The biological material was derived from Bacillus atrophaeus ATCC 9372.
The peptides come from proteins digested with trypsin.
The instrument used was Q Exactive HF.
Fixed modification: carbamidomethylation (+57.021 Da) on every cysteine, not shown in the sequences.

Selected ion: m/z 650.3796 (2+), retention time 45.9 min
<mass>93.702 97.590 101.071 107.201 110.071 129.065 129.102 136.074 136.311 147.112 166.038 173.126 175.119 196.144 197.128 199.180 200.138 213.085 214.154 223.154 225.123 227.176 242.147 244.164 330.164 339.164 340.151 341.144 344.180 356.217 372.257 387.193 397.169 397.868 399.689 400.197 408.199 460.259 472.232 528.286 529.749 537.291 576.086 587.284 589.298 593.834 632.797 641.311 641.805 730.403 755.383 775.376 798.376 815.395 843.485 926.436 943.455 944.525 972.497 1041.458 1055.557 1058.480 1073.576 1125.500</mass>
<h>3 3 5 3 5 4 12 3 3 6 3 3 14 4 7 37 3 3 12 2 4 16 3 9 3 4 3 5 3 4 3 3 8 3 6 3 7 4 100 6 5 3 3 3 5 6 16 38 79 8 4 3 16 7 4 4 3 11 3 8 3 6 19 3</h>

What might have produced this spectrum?
LIETLEQTKPK
Assignment confidence: 99%

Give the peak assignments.
  101.071 imm(Q)
  129.102 y1-H2O
  147.112 y1
  199.180 a2
  227.176 b2
  244.164 y2
  344.180 internal IET
  356.217 b3
  372.257 y3
  528.286 y9-H2O²⁺
  537.291 y9²⁺
  593.834 y10²⁺
  730.403 y6
  843.485 y7
  944.525 y8
  1055.557 y9-H2O
  1073.576 y9

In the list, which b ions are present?
b2 and b3.

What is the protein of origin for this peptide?
YkzE (BATR1942_04505, A0ABM5LVG6), residues 38 to 48.

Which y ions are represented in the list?
y1, y2, y3, y6, y7, y8, y9 and y10.

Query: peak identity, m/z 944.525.
Ion y8 is the peak at m/z 944.525: the last 8 residues (TLEQTKPK), charge 1+.